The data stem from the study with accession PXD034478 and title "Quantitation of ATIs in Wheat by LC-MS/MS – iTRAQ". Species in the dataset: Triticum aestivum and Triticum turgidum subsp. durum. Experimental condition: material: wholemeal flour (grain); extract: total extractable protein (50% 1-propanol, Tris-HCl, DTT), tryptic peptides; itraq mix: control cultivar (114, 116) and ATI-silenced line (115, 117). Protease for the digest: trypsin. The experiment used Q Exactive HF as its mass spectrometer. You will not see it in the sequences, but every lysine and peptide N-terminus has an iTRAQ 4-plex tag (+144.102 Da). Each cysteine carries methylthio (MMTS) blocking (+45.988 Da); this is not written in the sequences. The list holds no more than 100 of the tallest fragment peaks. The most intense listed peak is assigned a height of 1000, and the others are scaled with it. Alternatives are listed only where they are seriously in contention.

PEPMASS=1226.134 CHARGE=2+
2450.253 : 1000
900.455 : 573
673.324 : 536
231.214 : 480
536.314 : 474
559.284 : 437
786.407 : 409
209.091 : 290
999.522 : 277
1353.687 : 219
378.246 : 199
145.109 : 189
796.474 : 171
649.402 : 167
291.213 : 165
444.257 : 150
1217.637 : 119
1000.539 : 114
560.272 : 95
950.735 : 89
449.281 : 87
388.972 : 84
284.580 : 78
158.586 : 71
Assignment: LGEDNINVVEGNEQFISASK 0.99
Molecular formula: C100[13C]6H171N27[15N]2O37
Theoretical neutral mass: 2450.2533 Da
Explained intensity: 64%
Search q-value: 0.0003
Residues the ladder does not order: L1-E3, E10-Q14
Annotation:
mz,ion
145.109,intact tag
291.213,y1
378.246,y2
444.257,b3
449.281,y3
536.314,y4
559.284,b4
649.402,y5
673.324,b5
786.407,b6
796.474,y6
900.455,b7
999.522,b8
1217.637,precursor-NH3^2
1353.687,y11